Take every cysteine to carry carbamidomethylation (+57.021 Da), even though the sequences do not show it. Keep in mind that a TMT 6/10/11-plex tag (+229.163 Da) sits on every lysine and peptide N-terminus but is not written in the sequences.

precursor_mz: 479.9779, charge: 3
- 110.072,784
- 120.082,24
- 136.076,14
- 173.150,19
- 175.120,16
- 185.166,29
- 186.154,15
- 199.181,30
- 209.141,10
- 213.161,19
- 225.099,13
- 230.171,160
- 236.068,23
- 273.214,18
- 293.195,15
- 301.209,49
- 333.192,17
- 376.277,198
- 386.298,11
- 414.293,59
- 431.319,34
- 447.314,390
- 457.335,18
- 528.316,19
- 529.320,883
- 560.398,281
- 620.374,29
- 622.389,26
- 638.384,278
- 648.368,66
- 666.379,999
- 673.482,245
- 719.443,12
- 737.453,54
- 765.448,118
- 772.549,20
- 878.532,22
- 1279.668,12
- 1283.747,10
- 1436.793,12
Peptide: ALDHVLIAK (0.99)
Molecular formula: C61[13C]8H118N14[15N]2O16; Matched intensity: 93%; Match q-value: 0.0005; Order taken from the database: none
Ion assignments:
m/z 376.277: y1
m/z 447.314: y2
m/z 560.398: y3
m/z 673.482: y4
m/z 772.549: y5
m/z 301.209: b1
m/z 414.293: b2
m/z 529.320: b3
m/z 666.379: b4
m/z 765.448: b5
m/z 878.532: b6
m/z 648.368: b4-H2O
m/z 273.214: a1
m/z 386.298: a2
m/z 638.384: a4
m/z 737.453: a5
m/z 185.166: int. VL-CO
m/z 213.161: int. VL
m/z 110.072: immonium H
m/z 230.171: tag ion

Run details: Species of origin: Cupriavidus necator H16. Conditions of this sample: strain: H16; material: cells. The peptides come from proteins digested with trypsin. The mass spectrometer used for acquisition was Q Exactive. Fragments with a clear isotope pattern were recalculated as singly charged ions.